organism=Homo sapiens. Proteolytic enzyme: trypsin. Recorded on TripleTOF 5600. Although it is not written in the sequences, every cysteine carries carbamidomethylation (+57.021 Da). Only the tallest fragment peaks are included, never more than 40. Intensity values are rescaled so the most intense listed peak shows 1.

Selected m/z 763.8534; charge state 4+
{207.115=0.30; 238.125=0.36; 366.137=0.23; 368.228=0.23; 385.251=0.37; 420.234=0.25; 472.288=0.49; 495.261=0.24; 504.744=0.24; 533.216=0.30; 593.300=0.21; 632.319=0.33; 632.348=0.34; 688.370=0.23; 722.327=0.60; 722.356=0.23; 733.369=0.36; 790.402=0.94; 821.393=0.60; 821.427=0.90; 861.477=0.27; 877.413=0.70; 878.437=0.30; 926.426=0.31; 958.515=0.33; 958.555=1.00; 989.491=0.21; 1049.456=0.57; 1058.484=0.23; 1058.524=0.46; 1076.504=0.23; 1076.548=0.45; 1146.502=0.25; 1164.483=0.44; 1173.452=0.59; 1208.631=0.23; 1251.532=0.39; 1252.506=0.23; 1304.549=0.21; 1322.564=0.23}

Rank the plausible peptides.
KYSDVEVPASVTGYSFASDGDSGTCSPLR - 0.99

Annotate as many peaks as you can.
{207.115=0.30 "?"; 238.125=0.36 "?"; 366.137=0.23 "?"; 368.228=0.23 "y3-NH3+"; 385.251=0.37 "y3+"; 420.234=0.25 "?"; 472.288=0.49 "y4+"; 495.261=0.24 "?"; 504.744=0.24 "?"; 533.216=0.30 "?"; 593.300=0.21 "b5+"; 632.319=0.33 "y5+"; 632.348=0.34 "?"; 688.370=0.23 "?"; 722.327=0.60 "b6+"; 722.356=0.23 "?"; 733.369=0.36 "y6+"; 790.402=0.94 "y7+"; 821.393=0.60 "b7+"; 821.427=0.90 "?"; 861.477=0.27 "?"; 877.413=0.70 "y8+"; 878.437=0.30 "?"; 926.426=0.31 "?"; 958.515=0.33 "?"; 958.555=1.00 "?"; 989.491=0.21 "b9+"; 1049.456=0.57 "y10+"; 1058.484=0.23 "?"; 1058.524=0.46 "b10-H2O+"; 1076.504=0.23 "?"; 1076.548=0.45 "?"; 1146.502=0.25 "y11-H2O+"; 1164.483=0.44 "y11+"; 1173.452=0.59 "?"; 1208.631=0.23 "?"; 1251.532=0.39 "y12+"; 1252.506=0.23 "?"; 1304.549=0.21 "y13-H2O+"; 1322.564=0.23 "y13+"}